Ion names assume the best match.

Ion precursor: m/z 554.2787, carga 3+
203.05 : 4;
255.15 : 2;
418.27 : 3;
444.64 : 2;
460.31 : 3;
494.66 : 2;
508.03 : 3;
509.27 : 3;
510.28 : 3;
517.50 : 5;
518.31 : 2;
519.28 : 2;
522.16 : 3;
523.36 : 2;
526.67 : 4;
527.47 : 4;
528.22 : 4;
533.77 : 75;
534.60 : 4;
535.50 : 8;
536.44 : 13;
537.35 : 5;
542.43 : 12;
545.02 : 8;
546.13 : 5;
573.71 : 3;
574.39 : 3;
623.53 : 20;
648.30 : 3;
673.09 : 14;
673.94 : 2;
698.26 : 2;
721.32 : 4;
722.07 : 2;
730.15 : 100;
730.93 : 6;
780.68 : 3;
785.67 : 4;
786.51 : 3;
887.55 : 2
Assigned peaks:
| m/z | ion |
|---|---|
| 203.05 | b2 |
| 418.27 | y4 |
| 517.50 | y9++ |
| 573.71 | y10++ |
| 623.53 | y11++ |
| 673.09 | y12++ |
| 730.15 | y13++ |
| 780.68 | y14++ |
Top hit: TTNVVLHDTM(ox)DASLK
Confidence: 0.99
Not ruled out: n/a
Chemical formula: C69H117N19O26S
Calculated monoisotopic mass: 1659.8138 Da
Error: +0.3 ppm
Organism: Butyrivibrio fibrisolvens
Neutral mass: 1659.814 Da
Order taken from the database: H7-D11, A12-K15

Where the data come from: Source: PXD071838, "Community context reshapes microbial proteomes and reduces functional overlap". Seven gut bacterial species were grown in YCFA medium with wheat straw fiber or fructose as single cultures, pairwise cultures and four-member consortia to test how community partners reshape each species' proteome. Cell pellets and culture supernatants were profiled by GeLC-MS/MS or fractionated shotgun proteomics. Protein cleavage by trypsin. The method of fragmentation was CID. MS2 resolution: low (0.5 m/z tolerance).